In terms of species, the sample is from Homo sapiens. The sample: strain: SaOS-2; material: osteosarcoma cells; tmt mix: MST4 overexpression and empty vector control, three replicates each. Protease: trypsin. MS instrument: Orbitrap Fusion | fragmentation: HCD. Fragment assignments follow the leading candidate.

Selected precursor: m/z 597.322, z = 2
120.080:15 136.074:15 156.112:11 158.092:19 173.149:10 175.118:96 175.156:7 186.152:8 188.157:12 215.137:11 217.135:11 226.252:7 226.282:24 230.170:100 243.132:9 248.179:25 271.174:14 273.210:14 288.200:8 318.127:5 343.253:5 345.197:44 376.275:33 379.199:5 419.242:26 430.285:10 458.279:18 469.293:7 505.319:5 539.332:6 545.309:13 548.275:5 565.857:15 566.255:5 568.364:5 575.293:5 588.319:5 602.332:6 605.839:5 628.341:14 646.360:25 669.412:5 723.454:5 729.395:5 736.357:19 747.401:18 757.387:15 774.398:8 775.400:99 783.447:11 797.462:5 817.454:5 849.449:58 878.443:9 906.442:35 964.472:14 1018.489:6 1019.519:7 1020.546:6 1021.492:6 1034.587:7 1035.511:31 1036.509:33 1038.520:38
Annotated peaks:
y1-NH3 158.092
y1 175.118
intact tag 230.170
y2-NH3 271.174
y2 288.200
int. STE 318.127
b1 345.197
y3 419.242
a2 430.285
b2 458.279
b3 545.309
parent-H2O²⁺ 588.319
b4-H2O 628.341
b4 646.360
y6 736.357
a5 747.401
b5-H2O 757.387
b5 775.400
y7 849.449
a6 878.443
b6 906.442
b7 1019.519
Rank 1: [TMT6plex]-DISTEMIR
Chance of being right: 99%
Molecular formula: C47[13C]4H89N12[15N]O17S
Bond coverage: 7 of 7
From protein: Disks large-associated protein 5 (DLGAP5, Q15398)
Species: Homo sapiens
Measured neutral mass: 1192.629 Da
Order not fixed by the main ion series: none